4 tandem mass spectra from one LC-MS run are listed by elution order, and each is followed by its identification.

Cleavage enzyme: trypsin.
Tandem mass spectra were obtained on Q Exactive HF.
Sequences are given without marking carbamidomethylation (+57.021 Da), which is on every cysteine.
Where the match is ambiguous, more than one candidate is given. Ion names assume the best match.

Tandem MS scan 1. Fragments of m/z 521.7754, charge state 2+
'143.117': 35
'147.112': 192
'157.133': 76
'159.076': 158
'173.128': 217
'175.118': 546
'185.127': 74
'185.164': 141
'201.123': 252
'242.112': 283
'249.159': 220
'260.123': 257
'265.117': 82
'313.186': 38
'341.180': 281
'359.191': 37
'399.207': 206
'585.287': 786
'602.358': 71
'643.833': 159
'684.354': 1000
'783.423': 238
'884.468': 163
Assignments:
m/z 175.12: y1
m/z 399.21: y3
m/z 585.29: y4
m/z 684.35: y5
m/z 783.42: y6
m/z 884.47: y7
m/z 159.08: b2
m/z 260.12: b3
m/z 359.19: b4
m/z 242.11: b3-H2O
m/z 341.18: b4-H2O
m/z 173.13: int. TV-CO
m/z 201.12: int. TV
Rank 1: SATVVWSHR 99%
Bonds covered: 6 of 8 | Order not shown by the fragments: S1-A2, S7-H8

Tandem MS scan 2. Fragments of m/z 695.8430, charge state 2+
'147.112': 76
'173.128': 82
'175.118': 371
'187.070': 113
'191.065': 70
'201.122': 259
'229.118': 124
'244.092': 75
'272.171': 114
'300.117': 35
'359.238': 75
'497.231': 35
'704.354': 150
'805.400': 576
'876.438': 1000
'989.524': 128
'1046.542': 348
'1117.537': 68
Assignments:
m/z 175.12: y1
m/z 359.24: y3
m/z 704.35: y6
m/z 805.40: y7
m/z 876.44: y8
m/z 989.52: y9
m/z 1046.54: y10
m/z 187.07: b2
m/z 244.09: b3
m/z 497.23: b6-H2O
m/z 201.12: int. DL-CO
m/z 229.12: int. DL
Rank 1: GEGTGLATTEDLAR 99%
Bonds covered: 9 of 13 | Order not shown by the fragments: G1-E2, T9-D11, L12-A13

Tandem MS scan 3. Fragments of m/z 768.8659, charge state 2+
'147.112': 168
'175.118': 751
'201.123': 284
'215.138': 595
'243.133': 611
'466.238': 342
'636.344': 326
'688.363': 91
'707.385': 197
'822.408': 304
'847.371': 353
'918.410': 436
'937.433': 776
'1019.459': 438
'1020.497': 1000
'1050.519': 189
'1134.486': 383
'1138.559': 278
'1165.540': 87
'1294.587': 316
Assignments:
m/z 175.12: y1
m/z 466.24: y4
m/z 636.34: y6
m/z 707.39: y7
m/z 822.41: y8
m/z 937.43: y9
m/z 1050.52: y10
m/z 1165.54: y11
m/z 1294.59: y12
m/z 243.13: b2
m/z 215.14: a2
Rank 1: IEEDLDDAAVYAGR 99%
Bonds covered: 9 of 13 | Order not shown by the fragments: I1-E2, A9-V10, Y11-G13

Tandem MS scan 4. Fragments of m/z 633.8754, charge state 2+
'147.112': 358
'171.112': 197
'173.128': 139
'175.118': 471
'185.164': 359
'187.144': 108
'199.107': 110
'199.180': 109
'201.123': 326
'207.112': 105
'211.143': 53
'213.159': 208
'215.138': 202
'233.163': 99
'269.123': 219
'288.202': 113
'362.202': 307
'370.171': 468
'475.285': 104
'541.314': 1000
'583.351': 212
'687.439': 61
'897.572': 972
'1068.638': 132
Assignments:
m/z 147.11: y1
m/z 362.20: y3
m/z 475.29: y4
m/z 687.44: y6
m/z 897.57: y8
m/z 1068.64: y10
m/z 583.35: y11^2
m/z 199.11: b2
m/z 370.17: b4
m/z 171.11: a2
m/z 173.13: int. IS-CO
m/z 185.16: int. LV-CO
m/z 201.12: int. IS
m/z 211.14: int. PL
m/z 213.16: int. LV
m/z 269.12: int. PGN
Rank 1: TPGNPLLVISQK 99%
Bonds covered: 7 of 11 | Order not shown by the fragments: G3-N4, P5-L6, L7-V8, S10-Q11